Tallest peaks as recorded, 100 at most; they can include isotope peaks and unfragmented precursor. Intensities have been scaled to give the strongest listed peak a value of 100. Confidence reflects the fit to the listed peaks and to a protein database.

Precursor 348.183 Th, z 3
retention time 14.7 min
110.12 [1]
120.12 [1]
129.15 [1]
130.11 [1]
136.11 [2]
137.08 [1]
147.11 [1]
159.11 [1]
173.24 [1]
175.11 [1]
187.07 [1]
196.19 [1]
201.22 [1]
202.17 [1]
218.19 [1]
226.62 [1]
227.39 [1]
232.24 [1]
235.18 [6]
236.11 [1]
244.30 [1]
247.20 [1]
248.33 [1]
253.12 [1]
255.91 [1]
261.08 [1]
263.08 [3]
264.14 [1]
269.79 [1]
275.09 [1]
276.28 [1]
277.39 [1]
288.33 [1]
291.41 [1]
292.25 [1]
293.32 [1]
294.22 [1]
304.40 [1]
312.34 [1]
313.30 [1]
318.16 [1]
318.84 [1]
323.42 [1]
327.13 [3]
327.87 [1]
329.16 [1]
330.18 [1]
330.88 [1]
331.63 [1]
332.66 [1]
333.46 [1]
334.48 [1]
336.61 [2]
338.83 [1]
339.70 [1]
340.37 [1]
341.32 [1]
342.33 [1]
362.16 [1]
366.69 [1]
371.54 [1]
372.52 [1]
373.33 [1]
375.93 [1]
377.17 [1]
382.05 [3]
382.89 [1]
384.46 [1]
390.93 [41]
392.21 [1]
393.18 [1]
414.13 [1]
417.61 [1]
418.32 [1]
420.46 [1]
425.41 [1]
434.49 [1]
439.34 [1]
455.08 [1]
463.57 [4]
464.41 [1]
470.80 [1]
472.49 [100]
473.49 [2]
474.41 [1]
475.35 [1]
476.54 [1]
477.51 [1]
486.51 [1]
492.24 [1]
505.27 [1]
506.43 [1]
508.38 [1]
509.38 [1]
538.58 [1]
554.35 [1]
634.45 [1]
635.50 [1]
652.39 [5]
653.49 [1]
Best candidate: VYKFDNTR
Confidence: confident, 98%
Runners-up: -
Molecular formula: C47H71N13O14 | Explained intensity: 77% | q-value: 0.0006 | Precursor neutral mass: 1041.527 Da | Residues the ladder does not order: F4-R8
Peak assignments: y5+ 652.39, y6++ 390.93, y7++ 472.49, b2+ 263.08, a2+ 235.18, y5+ 13C 653.49

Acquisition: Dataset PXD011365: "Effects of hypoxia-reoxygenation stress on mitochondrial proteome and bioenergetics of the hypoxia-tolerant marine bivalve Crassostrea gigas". Sample origin: Magallana gigas. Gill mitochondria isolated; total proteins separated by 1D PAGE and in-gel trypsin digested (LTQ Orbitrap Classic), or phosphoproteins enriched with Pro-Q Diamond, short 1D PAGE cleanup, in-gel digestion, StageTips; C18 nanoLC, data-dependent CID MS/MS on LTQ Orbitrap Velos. Experimental condition: material: gill mitochondria. Protease for the digest: trypsin. The data were collected using CID fragmentation. Expect fragment mass errors of up to 0.5 m/z.